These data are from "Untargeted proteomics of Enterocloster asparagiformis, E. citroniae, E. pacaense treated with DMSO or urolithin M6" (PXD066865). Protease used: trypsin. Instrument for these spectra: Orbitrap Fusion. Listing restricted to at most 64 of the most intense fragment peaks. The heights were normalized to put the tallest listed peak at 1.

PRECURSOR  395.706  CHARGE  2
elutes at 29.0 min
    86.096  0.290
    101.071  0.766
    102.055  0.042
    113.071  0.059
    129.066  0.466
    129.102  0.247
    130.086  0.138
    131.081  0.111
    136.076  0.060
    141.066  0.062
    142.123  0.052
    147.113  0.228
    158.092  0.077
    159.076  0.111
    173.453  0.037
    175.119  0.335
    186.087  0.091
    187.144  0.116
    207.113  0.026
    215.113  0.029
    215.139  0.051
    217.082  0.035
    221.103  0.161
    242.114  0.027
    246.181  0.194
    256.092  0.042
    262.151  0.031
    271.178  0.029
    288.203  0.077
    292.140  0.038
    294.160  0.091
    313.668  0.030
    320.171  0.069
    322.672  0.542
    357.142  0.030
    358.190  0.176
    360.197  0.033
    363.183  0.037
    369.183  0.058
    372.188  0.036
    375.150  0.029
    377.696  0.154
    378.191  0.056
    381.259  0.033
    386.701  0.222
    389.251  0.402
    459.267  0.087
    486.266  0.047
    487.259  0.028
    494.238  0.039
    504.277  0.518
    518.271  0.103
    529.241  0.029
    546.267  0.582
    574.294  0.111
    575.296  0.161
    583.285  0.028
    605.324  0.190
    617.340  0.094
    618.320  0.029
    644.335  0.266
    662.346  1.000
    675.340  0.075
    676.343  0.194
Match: GAGTDTIR (confidence 99%)
Calculated mass: 789.3981 Da | Share of listed intensity explained: 62% | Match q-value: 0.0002
Identified fragments:
L/I immonium 86.096
a2 101.071
b2 129.066
internal GT-CO 131.081
internal GT-H2O 141.066
a3 158.092
internal GT 159.076
y1 175.119
b3 186.087
internal TD 217.082
y2-NH3 271.178
y2 288.203
y5-H2O++ 294.160
y6-H2O++ 322.672
y7-H2O++ 358.190
internal GTDT 375.150
precursor-H2O++ 386.701
y3 389.251
y4-H2O 486.266
y4 504.277
y5 605.324
y6-H2O 644.335
y6 662.346
Likely co-fragmented peptide: ITDVQGR, 2+, precursor 394.72. Ions: b2 215.139, y3 360.197, y4 459.267, y5 574.294, y6 675.340